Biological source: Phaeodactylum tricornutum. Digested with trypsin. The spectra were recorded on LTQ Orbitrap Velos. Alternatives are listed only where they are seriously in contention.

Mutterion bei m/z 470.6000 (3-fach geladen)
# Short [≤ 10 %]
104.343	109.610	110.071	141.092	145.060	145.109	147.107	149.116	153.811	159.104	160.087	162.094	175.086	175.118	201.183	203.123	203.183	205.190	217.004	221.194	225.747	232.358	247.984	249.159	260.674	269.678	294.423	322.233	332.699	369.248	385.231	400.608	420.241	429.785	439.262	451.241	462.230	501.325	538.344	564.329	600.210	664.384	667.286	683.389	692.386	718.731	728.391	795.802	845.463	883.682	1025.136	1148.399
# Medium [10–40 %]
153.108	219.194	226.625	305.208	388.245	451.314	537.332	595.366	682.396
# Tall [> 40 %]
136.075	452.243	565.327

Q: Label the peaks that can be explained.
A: 451.314 -> y(1), 538.344 -> y(2), 269.678 -> y(2)++, 595.366 -> y(3), 682.396 -> y(4), 845.463 -> y(5), 452.243 -> b(1), 565.327 -> b(2), 728.391 -> b(3), 260.674 -> y(2)-H2O++, 664.384 -> y(4)-H2O, 332.699 -> y(4)-H2O++, 537.332 -> a(2), 145.060 -> int SG, 136.075 -> Imm-Y, 305.208 -> cleaved tag

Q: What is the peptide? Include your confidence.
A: (itraq8)-M(ox)LYSGSK(itraq8)
Chance of being right: 99%

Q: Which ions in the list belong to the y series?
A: y1, y2, y3, y4 and y5.

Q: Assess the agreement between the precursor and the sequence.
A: With a calculated m/z of 470.6021, the error comes to -4.5 ppm.